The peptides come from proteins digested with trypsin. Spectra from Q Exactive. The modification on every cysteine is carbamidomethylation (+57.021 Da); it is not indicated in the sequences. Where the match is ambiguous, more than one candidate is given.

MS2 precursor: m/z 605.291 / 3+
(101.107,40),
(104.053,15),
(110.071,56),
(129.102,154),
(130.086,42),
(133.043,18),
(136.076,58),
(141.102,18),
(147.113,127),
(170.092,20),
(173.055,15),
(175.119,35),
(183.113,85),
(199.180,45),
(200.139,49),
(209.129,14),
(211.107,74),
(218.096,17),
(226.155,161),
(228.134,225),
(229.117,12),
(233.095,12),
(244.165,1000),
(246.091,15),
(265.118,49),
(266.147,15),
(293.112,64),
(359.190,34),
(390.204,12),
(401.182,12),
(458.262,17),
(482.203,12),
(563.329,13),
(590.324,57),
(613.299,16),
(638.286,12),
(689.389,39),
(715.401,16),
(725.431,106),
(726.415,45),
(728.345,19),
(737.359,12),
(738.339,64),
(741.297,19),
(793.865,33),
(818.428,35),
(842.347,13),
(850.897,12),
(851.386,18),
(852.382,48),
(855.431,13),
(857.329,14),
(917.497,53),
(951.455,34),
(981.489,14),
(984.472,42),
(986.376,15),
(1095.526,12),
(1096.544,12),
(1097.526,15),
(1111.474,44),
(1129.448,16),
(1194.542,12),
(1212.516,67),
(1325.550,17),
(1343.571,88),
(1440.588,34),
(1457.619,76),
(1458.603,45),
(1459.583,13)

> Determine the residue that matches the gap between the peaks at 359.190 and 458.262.
The two peaks differ by 99.072; this matches valine (V), residue mass 99.068.

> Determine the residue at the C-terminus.
Lysine (K).

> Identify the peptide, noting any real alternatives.
INMTCVNHETGVVDPK - 99%

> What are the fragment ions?
147.113	y1
244.165	y2
359.190	y3
458.262	y4
715.401	y7
981.489	y9
1095.526	y10
793.865	y14²⁺
850.897	y15²⁺
228.134	b2
728.345	b13²⁺
129.102	y1-H2O
130.086	y1-NH3
226.155	y2-H2O
211.107	b2-NH3
200.139	a2
218.096	int. NM-CO
233.095	int. MT
246.091	int. NM
101.107	immonium K
104.053	immonium M
110.071	immonium H
133.043	immonium C(cam)

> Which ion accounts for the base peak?
At m/z 244.165 the ion is y2, which denotes the last 2 residues (PK), charge 1+.

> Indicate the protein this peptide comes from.
Ubiquitin-conjugating enzyme (SHCRBa_097_O14_R_140, A0A059PYT4, Saccharum hybrid), residues 91 to 106.

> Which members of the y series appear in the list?
y1, y2, y3, y4, y7, y9, y10, y14 and y15.